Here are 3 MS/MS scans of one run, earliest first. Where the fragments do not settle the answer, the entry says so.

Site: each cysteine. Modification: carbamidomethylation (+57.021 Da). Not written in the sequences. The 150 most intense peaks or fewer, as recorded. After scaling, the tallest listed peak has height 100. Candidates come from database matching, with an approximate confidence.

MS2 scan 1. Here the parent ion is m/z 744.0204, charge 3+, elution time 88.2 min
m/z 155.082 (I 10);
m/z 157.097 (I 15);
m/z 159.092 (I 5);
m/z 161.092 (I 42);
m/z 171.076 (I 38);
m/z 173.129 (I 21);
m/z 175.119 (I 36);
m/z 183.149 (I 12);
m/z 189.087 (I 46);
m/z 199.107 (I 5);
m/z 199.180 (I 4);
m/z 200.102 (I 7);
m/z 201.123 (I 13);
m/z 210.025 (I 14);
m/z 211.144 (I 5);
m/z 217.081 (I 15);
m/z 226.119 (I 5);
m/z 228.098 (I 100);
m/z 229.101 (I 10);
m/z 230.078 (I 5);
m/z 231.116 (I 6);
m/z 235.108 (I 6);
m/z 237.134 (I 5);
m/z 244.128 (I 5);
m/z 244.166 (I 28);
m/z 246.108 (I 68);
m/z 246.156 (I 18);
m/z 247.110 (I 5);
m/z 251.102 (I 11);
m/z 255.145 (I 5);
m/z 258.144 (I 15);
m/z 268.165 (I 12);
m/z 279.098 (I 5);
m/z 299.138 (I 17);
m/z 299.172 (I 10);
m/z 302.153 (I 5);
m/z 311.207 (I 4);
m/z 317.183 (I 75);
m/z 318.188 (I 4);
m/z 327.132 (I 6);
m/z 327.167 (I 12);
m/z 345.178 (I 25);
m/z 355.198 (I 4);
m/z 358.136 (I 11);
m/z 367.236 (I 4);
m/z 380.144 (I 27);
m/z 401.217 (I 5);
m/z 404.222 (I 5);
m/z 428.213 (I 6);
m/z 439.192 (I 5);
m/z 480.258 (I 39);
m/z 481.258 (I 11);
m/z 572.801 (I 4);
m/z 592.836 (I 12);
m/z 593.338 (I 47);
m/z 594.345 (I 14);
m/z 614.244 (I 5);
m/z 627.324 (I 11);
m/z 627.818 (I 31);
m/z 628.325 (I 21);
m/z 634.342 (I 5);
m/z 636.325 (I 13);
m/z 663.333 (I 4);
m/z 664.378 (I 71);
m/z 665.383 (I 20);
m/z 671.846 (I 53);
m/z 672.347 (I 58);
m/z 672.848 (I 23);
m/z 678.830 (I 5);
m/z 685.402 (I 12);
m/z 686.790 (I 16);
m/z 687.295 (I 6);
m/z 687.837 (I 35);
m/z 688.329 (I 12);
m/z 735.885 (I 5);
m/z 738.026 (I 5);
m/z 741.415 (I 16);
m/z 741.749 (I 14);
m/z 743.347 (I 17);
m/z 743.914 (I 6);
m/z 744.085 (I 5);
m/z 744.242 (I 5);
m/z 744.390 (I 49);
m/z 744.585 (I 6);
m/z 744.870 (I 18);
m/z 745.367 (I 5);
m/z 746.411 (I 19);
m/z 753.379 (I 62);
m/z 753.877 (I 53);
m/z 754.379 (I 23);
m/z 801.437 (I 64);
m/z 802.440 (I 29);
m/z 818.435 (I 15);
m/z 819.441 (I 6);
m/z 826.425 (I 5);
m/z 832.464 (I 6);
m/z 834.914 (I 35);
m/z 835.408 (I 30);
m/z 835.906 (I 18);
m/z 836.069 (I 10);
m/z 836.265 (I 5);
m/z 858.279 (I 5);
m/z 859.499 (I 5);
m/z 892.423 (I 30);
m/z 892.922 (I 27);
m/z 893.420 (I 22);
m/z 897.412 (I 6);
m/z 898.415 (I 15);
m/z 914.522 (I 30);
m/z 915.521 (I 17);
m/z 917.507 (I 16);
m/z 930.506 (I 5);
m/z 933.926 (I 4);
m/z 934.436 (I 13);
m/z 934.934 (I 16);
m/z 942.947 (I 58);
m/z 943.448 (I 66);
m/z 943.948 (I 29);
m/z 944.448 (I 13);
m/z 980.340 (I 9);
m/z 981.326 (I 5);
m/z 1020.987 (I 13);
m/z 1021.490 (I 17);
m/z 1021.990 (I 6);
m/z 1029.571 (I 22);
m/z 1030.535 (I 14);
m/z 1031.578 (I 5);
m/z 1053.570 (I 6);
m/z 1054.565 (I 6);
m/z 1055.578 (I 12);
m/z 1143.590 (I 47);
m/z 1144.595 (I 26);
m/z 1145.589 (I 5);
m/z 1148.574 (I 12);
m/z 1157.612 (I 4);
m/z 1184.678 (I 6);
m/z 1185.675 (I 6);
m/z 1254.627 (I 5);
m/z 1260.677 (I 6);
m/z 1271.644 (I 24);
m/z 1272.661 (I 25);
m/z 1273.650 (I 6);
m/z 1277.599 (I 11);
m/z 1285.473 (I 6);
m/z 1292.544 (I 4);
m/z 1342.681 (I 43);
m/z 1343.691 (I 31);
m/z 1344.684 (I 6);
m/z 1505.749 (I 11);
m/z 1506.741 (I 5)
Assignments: none
Candidates: none found
Measured neutral mass: 2229.039 Da

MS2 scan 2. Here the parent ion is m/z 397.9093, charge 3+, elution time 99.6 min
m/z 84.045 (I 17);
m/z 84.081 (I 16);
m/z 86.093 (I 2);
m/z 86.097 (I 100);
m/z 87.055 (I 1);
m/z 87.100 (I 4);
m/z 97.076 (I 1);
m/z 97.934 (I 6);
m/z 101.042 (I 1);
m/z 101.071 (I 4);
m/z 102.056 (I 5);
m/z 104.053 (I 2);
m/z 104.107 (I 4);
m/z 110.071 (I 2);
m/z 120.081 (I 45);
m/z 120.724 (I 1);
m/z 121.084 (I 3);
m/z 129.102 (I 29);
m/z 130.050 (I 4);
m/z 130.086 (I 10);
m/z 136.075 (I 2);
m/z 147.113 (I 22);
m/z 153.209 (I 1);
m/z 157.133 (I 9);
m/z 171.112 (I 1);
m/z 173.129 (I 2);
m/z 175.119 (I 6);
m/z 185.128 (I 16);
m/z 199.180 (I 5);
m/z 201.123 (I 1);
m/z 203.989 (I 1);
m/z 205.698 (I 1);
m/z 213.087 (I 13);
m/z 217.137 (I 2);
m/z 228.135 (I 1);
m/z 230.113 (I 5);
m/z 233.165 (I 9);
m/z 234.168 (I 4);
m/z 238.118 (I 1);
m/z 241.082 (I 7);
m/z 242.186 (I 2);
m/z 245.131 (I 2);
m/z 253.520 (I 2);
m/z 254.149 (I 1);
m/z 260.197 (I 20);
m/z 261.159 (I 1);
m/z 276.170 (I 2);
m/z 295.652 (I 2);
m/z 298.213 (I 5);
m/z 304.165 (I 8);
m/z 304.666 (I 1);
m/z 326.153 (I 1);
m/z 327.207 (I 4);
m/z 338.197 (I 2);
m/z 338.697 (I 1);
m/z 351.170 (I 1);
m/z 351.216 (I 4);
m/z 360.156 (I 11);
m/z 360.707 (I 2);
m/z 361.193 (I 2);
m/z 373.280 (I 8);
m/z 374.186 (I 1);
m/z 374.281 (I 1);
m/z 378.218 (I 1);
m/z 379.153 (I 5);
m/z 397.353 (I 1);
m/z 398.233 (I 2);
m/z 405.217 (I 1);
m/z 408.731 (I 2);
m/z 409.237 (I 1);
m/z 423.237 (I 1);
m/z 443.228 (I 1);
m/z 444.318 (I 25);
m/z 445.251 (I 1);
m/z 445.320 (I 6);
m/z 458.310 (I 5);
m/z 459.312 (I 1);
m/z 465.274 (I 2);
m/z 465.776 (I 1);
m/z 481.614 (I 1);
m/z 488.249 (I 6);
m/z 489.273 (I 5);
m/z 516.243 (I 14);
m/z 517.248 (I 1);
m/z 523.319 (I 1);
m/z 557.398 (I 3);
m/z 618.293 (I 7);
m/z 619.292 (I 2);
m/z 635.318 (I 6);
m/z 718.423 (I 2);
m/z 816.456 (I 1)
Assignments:
147.113  y1
260.197  y2
373.280  y3
444.318  y4
557.398  y5
276.170  b2
488.249  b4
635.318  b5
129.102  y1-H2O
130.086  y1-NH3
242.186  y2-H2O
618.293  b5-NH3
157.133  internal-IA-CO
185.128  internal-IA
213.087  internal-PD
233.165  internal-FI-CO
261.159  internal-FI
298.213  internal-IAL
360.156  internal-PDF
84.081  imm K-NH3
86.097  imm L/I
120.081  imm F
87.100  imm L/I M+1
121.084  imm F M+1
234.168  internal-FI-CO M+1
374.281  y3 M+1
445.320  y4 M+1
619.292  b5-NH3 M+1
Candidates: {"FKPDFIALLK": 0.98}
Theoretical neutral mass: 1190.7063 Da
Protein match: Nuclear pore complex protein Nup205 (NEMVEDRAFT_v1g137206, A7SXW2)
Measured neutral mass: 1190.706 Da

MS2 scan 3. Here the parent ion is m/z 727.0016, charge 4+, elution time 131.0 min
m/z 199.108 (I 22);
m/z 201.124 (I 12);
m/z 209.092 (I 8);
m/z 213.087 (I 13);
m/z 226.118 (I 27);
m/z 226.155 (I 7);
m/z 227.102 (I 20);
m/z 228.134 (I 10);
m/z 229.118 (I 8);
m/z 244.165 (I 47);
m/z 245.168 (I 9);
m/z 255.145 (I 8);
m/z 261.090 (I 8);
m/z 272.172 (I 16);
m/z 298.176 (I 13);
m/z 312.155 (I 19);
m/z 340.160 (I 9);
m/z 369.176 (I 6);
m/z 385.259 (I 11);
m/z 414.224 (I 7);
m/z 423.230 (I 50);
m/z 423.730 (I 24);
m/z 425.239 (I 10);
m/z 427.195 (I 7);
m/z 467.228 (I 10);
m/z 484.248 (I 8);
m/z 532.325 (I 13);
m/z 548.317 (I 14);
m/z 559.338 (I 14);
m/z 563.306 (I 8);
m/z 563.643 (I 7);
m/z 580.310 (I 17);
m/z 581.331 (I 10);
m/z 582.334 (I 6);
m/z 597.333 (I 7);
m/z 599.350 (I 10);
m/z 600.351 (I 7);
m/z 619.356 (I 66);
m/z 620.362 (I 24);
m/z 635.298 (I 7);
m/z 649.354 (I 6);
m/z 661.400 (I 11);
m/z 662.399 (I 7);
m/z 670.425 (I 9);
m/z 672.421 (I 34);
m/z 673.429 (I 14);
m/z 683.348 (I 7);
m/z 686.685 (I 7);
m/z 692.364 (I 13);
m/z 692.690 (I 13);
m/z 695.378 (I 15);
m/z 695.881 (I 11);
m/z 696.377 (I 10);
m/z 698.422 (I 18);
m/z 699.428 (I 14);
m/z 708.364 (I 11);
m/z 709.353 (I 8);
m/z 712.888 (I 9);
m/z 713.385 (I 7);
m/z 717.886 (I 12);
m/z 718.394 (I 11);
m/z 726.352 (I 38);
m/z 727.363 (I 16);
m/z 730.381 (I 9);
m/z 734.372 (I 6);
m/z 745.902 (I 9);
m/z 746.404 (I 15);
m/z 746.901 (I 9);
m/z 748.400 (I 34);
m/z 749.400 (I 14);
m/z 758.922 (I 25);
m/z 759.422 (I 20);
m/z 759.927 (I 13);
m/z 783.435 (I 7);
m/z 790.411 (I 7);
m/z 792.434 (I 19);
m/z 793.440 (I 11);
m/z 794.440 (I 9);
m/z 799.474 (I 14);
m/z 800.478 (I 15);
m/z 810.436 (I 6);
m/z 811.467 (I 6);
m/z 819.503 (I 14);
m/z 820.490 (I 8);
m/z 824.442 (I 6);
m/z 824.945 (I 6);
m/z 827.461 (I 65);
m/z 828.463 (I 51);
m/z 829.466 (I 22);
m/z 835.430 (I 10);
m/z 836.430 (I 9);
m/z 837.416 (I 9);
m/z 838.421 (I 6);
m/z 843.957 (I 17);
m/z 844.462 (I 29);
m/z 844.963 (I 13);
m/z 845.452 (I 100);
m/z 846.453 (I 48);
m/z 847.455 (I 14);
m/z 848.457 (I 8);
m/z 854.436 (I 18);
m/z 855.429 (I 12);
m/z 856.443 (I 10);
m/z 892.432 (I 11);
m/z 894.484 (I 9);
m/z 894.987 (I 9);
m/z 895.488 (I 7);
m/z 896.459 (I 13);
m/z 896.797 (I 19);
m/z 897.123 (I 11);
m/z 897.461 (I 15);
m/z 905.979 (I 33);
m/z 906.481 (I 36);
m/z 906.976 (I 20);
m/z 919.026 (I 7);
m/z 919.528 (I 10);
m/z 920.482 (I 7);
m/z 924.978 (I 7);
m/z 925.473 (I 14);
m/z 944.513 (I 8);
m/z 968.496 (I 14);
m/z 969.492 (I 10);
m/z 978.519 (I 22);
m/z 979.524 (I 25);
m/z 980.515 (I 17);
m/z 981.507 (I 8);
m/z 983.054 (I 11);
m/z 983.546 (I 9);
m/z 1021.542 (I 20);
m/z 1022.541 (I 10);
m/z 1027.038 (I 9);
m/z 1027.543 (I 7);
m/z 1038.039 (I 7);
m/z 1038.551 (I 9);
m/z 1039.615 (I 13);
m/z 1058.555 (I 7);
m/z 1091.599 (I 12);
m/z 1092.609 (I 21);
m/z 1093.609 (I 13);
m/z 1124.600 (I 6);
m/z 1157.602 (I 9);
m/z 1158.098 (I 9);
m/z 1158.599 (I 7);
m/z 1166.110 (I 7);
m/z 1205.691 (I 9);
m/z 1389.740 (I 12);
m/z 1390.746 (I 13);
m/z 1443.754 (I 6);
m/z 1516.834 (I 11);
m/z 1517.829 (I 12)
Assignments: none
Candidates: unknown
Measured neutral mass: 2903.977 Da

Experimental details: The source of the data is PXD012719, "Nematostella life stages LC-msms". The sample was obtained from Nematostella vectensis. Protease: trypsin. The instrument in this experiment was Q Exactive; ions were fragmented by HCD.